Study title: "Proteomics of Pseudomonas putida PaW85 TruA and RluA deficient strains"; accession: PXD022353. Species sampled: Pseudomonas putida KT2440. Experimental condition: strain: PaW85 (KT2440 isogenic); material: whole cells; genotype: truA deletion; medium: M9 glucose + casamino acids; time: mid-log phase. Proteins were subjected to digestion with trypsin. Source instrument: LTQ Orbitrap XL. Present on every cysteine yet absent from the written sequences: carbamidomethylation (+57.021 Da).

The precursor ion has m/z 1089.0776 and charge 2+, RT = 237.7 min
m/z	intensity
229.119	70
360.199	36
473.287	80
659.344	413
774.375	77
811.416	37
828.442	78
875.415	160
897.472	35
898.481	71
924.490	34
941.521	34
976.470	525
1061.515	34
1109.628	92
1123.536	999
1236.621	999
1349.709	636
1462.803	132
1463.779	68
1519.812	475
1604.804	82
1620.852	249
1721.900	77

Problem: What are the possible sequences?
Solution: LDINTTGLLLFTTDGELANR 0.99

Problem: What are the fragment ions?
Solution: y10 at 1123.536, y11 at 1236.621, y12 at 1349.709, y9 at 976.470, y14 at 1519.812, y6 at 659.344, y15 at 1620.852, y8 at 875.415, y13 at 1462.803, y4 at 473.287, b8 at 828.442, y7 at 774.375, y16 at 1721.900, b2 at 229.119, b8-17 at 811.416, y3 at 360.199, b9 at 941.521, b9-17 at 924.490

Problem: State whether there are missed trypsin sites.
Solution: None were missed.

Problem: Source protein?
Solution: Pseudouridine synthase (rluB, A0A140FWP7), residues 121 to 140.

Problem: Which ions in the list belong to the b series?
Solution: b2, b8 and b9.